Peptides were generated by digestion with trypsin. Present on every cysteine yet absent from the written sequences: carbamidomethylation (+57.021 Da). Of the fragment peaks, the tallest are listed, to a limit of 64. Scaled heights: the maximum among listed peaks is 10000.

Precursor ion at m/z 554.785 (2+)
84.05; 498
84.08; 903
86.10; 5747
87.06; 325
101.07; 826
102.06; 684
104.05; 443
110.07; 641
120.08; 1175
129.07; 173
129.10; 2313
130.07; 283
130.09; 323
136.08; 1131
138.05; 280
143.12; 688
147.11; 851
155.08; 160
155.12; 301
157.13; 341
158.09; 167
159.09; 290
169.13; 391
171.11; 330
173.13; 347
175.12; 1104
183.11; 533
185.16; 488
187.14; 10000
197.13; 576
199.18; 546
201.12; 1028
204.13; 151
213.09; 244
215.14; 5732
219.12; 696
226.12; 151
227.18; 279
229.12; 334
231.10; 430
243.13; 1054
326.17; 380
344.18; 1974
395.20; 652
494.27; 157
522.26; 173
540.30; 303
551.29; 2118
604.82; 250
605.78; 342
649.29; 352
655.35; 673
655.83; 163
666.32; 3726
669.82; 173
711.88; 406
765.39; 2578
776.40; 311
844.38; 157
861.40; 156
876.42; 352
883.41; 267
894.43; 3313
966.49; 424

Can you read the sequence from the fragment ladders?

Since the precursor at m/z 554.785 has charge 2+, its neutral mass is 1107.555 Da.

y ladder (C-terminus first), start = water + proton (19.018):
y1 175.12: +156.10 = R
y3 395.20: +220.08 = possibly G + Y (order not shown)
y4 494.27: +99.07 = V
y5 551.29: +57.02 = G
y6 666.32: +115.03 = possibly D
y7 765.39: +99.07 = V
y8 894.43: +129.04 = E
From the last y ion to the intact peptide (MH+): 214.13 = possibly L/I + T (order not shown)

b series, read from the N-terminus, beginning at a proton (1.007):
b2 215.14: +214.13 = possibly L/I + T (order not shown)
b3 344.18: +129.04 = E

From these steps alone: <214.13>EV<115.03>GV<220.08>R.

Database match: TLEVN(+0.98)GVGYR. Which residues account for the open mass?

TL accounts for the 214.13 gap (calc. 214.132).
N(+0.98) accounts for the 115.03 gap (calc. 115.027).
GY accounts for the 220.08 gap (calc. 220.085).
The peptide's calculated mass is 1107.556 Da.

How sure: 0.99
Matched peaks: 84.05 [immonium E-H2O]; 86.10 [immonium L/I]; 102.06 [immonium E]; 136.08 [immonium Y]; 158.09 [y1-NH3+]; 175.12 [y1+]; 187.14 [a2+]; 197.13 [b2-H2O+]; 201.12 [internal-EV-CO]; 215.14 [b2+]; 229.12 [internal-EV]; 243.13 [internal-LE]; 326.17 [b3-H2O+]; 344.18 [b3+]; 395.20 [y3+]; 494.27 [y4+]; 551.29 [y5+]; 649.29 [y6-NH3+]; 666.32 [y6+]; 765.39 [y7+]; 876.42 [y8-H2O+]; 894.43 [y8+]